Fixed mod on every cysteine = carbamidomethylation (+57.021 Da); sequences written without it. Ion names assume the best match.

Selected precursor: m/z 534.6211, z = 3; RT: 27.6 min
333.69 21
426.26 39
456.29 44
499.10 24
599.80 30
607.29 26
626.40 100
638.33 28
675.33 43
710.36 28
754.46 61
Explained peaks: 456.29 -> y4 | 626.40 -> y6 +GI | 754.46 -> y8 +GA | 426.26 -> y9^2 +P
Top candidate: SGKGNSYGPGAGILPAR (90%)
Modifications: none
Molecular formula: C69H112N22O22
Monoisotopic mass: 1600.8322 Da
Mass error: +5.8 ppm
Explained intensity: 55%
Bonds covered: 4 of 16
Order taken from the database: S1-G8, G10-A11, G12-I13, L14-R17

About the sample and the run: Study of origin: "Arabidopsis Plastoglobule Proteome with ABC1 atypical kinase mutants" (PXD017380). Sample organism: Arabidopsis thaliana. Sample conditions: strain: Col-0; time: 2.5 weeks growth; medium: soil, 16 hour photoperiod. Protein cleavage by trypsin. Note that the instrument was Q Exactive.